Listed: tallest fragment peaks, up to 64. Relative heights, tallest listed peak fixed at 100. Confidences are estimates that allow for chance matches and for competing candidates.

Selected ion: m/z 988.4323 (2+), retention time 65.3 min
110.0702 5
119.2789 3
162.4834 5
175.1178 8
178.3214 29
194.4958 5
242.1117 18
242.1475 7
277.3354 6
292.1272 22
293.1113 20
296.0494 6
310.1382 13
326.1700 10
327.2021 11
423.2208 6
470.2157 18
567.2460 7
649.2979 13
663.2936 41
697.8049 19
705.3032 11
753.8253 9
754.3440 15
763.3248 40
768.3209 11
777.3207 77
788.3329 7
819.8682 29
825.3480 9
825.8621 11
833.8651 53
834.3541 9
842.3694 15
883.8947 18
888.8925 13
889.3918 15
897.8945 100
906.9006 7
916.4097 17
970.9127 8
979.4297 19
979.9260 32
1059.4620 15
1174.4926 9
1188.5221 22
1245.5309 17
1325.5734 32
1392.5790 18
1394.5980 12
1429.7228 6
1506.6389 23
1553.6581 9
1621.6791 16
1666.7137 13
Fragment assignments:
ion	m/z
y2 +QY	310.1382
y3 +I	423.2208
y5 +HC[Nethylmaleimide]	788.3329
y7 +RD	1059.4620
y8 +D	1174.4926
y9 +A	1245.5309
y10 +F	1392.5790
y11 +N	1506.6389
y11²⁺	753.8253
y12 +D	1621.6791
y14²⁺ +PL	916.4097
b3 +SGP	242.1117
b5 +LD	470.2157
b11	1188.5221
b12 +H	1325.5734
b12²⁺	663.2936
b13 +C[Nethylmaleimide]	1553.6581
b13²⁺	777.3207
b14 +I	1666.7137
b14²⁺	833.8651
b15²⁺ +Q	897.8945
y2-H2O	292.1272
y2-NH3	293.1113
b6-NH3	567.2460
b13-H2O²⁺	768.3209
b14-NH3²⁺	825.3480
b15-H2O²⁺	888.8925
b15-NH3²⁺	889.3918
prec-H2O²⁺	979.4297
prec-NH3²⁺	979.9260
internal IQ	242.1475
internal PLD	326.1700
imm(H)	110.0702
Possible sequences:
1) SGPLDNFADRDHC[Nethylmaleimide]IQY [high, 99%]
Monoisotopic mass: 1974.8530 Da | Matched intensity: 71% | Bonds covered: 13 of 15 | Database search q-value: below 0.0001 | Precursor neutral mass: 1974.850 Da | Order taken from the database: S1-G2, R10-D11

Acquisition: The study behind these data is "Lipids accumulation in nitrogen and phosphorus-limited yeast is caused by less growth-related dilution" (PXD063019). Species in the dataset: Yarrowia lipolytica and Rhodotorula toruloides. Recorded for this sample: strain: IFO0880; material: cells; method: label-free data-dependent acquisition, Orbitrap Fusion Lumos. Cleaved with trypsin. Spectra were acquired by HCD fragmentation.